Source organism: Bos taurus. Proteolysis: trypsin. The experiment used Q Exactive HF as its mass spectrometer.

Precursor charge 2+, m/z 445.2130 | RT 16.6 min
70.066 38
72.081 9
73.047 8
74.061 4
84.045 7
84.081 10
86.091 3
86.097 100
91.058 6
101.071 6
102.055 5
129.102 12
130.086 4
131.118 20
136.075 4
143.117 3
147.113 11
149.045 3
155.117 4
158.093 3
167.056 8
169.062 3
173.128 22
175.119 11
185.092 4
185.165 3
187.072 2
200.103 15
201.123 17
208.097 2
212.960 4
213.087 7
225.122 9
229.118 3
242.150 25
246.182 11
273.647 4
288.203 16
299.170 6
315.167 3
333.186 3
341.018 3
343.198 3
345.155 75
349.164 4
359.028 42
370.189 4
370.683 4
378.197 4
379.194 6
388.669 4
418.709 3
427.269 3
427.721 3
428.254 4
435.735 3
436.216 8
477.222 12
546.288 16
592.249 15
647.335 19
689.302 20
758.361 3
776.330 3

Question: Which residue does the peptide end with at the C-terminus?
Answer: Arginine, written R.

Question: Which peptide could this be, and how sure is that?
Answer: LSPDQC(+71.04)R
Assignment confidence: 0.99

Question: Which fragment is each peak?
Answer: 175.119 -> y1 +R; 349.164 -> y2 +C(+71.04); 477.222 -> y3 +Q; 592.249 -> y4 +D; 689.302 -> y5 +P; 345.155 -> y5++; 776.330 -> y6 +S; 388.669 -> y6++; 201.123 -> b2 +LS; 158.093 -> y1-NH3; 173.128 -> a2; 185.092 -> internal-SP; 213.087 -> internal-PD; 70.066 -> imm P; 84.045 -> imm Q-NH3; 86.097 -> imm L/I; 101.071 -> imm Q